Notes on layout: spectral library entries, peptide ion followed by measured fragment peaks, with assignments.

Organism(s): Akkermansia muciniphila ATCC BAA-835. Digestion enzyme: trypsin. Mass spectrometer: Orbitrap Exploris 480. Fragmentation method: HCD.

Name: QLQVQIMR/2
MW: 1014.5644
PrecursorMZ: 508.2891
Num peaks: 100
101.071 24 a1
110.071 20
120.081 3
129.066 6
129.102 10
130.086 5
147.113 9
157.133 30
157.148 2
169.133 2
175.119 19 y1
183.113 6
185.129 6
187.072 4
187.144 40
196.144 23
197.128 31
199.181 4
200.139 3 internal-QV-CO
214.155 30 a2
215.138 16
217.133 7
218.149 7
224.139 16 b2-H2O
225.122 11 b2-NH3
228.134 3 internal-QV
234.146 2
242.150 14 b2
245.129 2
251.151 4
265.152 2
289.134 4 y2-NH3
306.159 20 y2
325.188 4
328.223 5
339.166 4
344.692 3
352.197 11 b3-H2O
353.181 46 b3-NH3
354.190 7
370.207 8 b3
378.711 10
401.235 5 y3-H2O
407.228 4
411.235 4
419.243 25 y3
424.256 3
433.000 2
438.233 12
443.930 3
449.605 8
449.942 6
451.263 5 b4-H2O
452.252 7 b4-NH3
455.261 2
457.777 3
469.276 3 b4
490.275 3
490.772 7
498.625 3
499.284 90 precursor-H2O++
519.310 7
519.812 9
529.296 4
530.272 9 y4-NH3
530.979 25
531.314 19
531.647 6
531.976 3
547.301 68 y4
557.287 4
568.322 4
575.293 18
576.357 3
579.323 4 b5-H2O
595.855 3
629.343 3 y5-NH3
646.370 69 y5
655.356 3
665.395 6
668.880 6
669.382 23
670.374 4
673.907 13
688.378 15
692.410 3 b6-H2O
740.379 3
756.417 3
757.401 17 y6-NH3
774.428 100 y6
783.461 3
795.968 4
801.462 26
813.446 4
887.517 11 y7
893.464 3
914.548 2
1006.541 5
1037.617 4
1038.613 5
Est. probability: 99%

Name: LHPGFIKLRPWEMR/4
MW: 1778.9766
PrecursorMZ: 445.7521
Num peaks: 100
110.071 37 immonium H
120.081 13 immonium F
127.086 6 internal-PG-CO
128.331 1
129.102 17
130.086 1
136.076 3
138.066 2
143.119 1
147.113 1
155.081 15 internal-PG
159.092 1 immonium W
166.061 26
166.077 2
173.128 1
175.090 4
175.119 8 y1
177.103 1 internal-GF-CO
178.134 9
191.117 1
203.085 2
205.098 1 internal-GF
206.129 2
223.155 19 a2
233.165 2
234.124 24
235.121 7
242.186 2 internal-IK
251.150 47 b2
251.183 2
253.165 1
258.147 2
262.653 1
289.130 1 y2-NH3
293.654 1
302.150 13 internal-PGF
306.159 21 y2
307.103 1
342.018 2
347.488 1
359.674 2 y5++
360.026 2
366.867 3
387.240 5 b10+++
402.250 1
406.761 3
410.237 2 y9+++
411.213 1
413.233 2
415.235 3 internal-PGFI
417.480 20 y13++++
417.731 27 y13++++ isotope
425.246 6
437.249 5
437.726 4
439.208 3 internal-HPGF
439.589 1
439.917 2
459.259 5 y10+++
472.324 4
478.269 12 y11+++
489.248 2
489.744 1
494.263 25 y7++
499.265 1
504.948 5
510.618 100 y12+++
510.716 3
521.787 2
534.304 1
549.797 4 y8-NH3++
550.301 15
552.292 6 b5
556.307 5 y13+++
556.639 6 y13+++ isotope
558.310 50 y8++
585.412 2
606.343 2 y9-NH3++
612.848 7
614.851 24 y9++
631.360 2
632.347 1
633.357 2
679.875 2 y10-NH3++
682.381 2
688.386 24 y10++
708.384 5 y11-NH3++
716.897 76 y11++
718.323 9
721.895 2
729.434 3
731.400 2
762.398 2
765.425 11 y12++
803.394 2
810.469 2
923.539 2
941.501 2
970.505 2
1127.617 3
Est. probability: 99%

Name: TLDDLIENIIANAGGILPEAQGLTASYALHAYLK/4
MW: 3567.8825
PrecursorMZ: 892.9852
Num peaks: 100
129.102 8 y1-H2O
136.076 5 immonium Y
143.118 9 internal-GI-CO
171.113 8 internal-GI
186.087 11 internal-AN
187.144 33 a2
215.139 16 b2
227.103 9 internal-PE
228.134 12 internal-NI
242.150 4
298.140 11 internal-PEA
299.174 7 internal-IAN
300.128 5
330.166 7 b3
341.217 5 internal-NII
344.142 5
354.140 4
357.176 6 internal-IEN
423.262 6 y3
426.196 11 internal-PEAQ
427.184 6 b4-H2O
445.191 10 b4
457.227 4 internal-LDDL
467.227 7
470.260 6 internal-LIEN
494.299 8 y4
530.283 6 a5
540.267 13 b5-H2O
558.277 14 b5
559.294 5
568.304 6
570.812 5
580.311 8
596.303 8 internal-PEAQGL
597.330 6
611.658 12 y17+++
631.357 12 y5
649.354 6 y18+++
653.350 8 b6-H2O
671.362 11 b6
698.874 6
699.367 6
726.388 5
744.452 6 y6
768.405 6 y14++
800.404 5 b7
801.396 4
803.930 7 y15++
813.403 6
815.481 8 y7
843.932 5
896.431 5 b8-H2O
897.429 8 b8-NH3
908.479 10 y17-NH3++
908.968 5
914.450 17 b8
916.983 100 y17++
921.232 7
945.748 6
945.994 5
963.506 7
963.756 7
973.522 38 y18++
974.294 5
974.503 28
974.706 5
975.058 5
978.537 7 y8
988.526 5
996.918 8
997.325 7
997.528 8
1009.531 5 b9-H2O
1010.514 9 b9-NH3
1027.530 28 b9
1037.305 6
1037.526 14
1037.753 9
1037.947 6
1051.761 5
1051.958 5
1058.581 6 y20++
1059.078 8 y20++ isotope
1065.572 14 y9
1087.099 18 y21++
1088.559 5
1122.610 7 y22++
1123.586 7 b10-NH3
1136.609 13 y10
1140.614 7 b10
1179.619 5 y23++
1182.606 6
1211.652 5 b11
1215.651 7
1237.656 20 y11
1350.755 5 y12
1407.756 17 y13
1535.821 5 y14
1536.821 5 y14 isotope
1832.961 11 y17
Est. probability: 90%

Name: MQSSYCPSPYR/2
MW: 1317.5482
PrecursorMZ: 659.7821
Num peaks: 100
101.071 4 immonium Q
104.053 40 immonium M
110.071 2
117.711 1
117.722 3
117.833 1
129.102 8
130.086 3
136.062 8
136.076 11 immonium Y
147.113 6
149.074 25
173.129 2
175.119 9 y1
196.144 2
197.128 3
198.088 2 internal-QS-H2O
214.155 7
216.098 3 internal-QS
224.140 2
226.054 1
232.112 2 a2
240.135 1
242.149 3
243.080 12 b2-NH3
246.182 2
260.106 26 b2
284.139 2
292.128 2
301.125 2
303.214 4
310.165 2 y5++
312.102 2
320.126 2
329.128 2 b3-H2O
330.113 1 b3-NH3
347.139 6 b3
348.071 6
383.209 2
388.187 1
398.151 1
405.211 3
416.158 3 b4-H2O
418.209 5 y3-NH3
421.172 3
430.174 1
435.235 5 y3
456.721 3
486.245 1
522.264 2 y4
529.314 10
539.292 4
552.178 2
563.804 2
576.251 2
577.800 2
578.302 2
585.255 8 y10-H2O++
595.333 1
595.836 2
602.294 3 y5-NH3
619.320 30 y5
641.381 2
642.363 9
644.309 1
645.305 1
650.858 11
651.352 12
657.405 4
705.306 2 y6-NH3
722.328 25 y6
743.896 4
772.401 2
786.449 4
814.935 1
832.410 1
885.393 19 y7
888.463 1
888.967 2
889.463 3
897.477 3
912.442 6
914.506 4
931.466 2
948.492 2
954.416 1 y8-H2O
971.484 2
972.425 26 y8
1018.516 2
1023.444 2
1029.457 1
1041.445 5 y9-H2O
1056.522 1
1059.231 1
1059.456 100 y9
1077.576 9
1124.460 2
1170.490 9 y10-NH3
1183.488 1
1187.517 5 y10
Est. probability: 99%